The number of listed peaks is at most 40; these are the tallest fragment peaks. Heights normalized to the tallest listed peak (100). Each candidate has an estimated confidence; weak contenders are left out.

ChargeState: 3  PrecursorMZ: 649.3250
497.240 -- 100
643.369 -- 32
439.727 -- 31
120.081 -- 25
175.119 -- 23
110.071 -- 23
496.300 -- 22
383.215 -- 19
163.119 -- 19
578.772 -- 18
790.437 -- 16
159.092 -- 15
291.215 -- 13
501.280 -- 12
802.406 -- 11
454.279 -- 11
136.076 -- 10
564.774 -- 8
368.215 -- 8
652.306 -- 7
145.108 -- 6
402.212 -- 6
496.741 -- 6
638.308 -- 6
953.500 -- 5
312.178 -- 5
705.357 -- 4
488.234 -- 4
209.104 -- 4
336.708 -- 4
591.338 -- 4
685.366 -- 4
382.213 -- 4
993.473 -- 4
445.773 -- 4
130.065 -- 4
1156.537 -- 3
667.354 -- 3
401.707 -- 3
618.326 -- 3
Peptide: (itraq4)-K(itraq4)WC(cam)DDYFFIAHR (confident)
Modified residues: an iTRAQ 4-plex tag on the N-terminus, an iTRAQ 4-plex tag on K1 and carbamidomethylation on C3; Theoretical neutral mass: 1944.9549 Da; Precursor error: -0.9 ppm; Explained intensity: 73%; Backbone bonds with an ion: 9 of 11; Measured neutral mass: 1944.953 Da; Residues the ladder does not order: K1-C3
Peak labels:
110.071	immonium H
120.081	immonium F
136.076	immonium Y
159.092	immonium W
175.119	y1
209.104	int AH
312.178	y2
382.213	b3++
383.215	y3
439.727	b4++
488.234	b5-H2O++
496.300	y4
497.240	b5++
578.772	b6++
643.369	y5
652.306	b7++
790.437	y6
953.500	y7
993.473	b5
1156.537	b6

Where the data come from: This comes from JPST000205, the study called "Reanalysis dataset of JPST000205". The sample is from Homo sapiens. Conditions of this sample: strain: HCT116; material: cells; health: colorectal cancer; itraq mix: metastatic clone (116, 117) vs non-metastatic parent clone (114, 115). The peptides come from proteins digested with trypsin. Acquisition was done on LTQ Orbitrap Velos.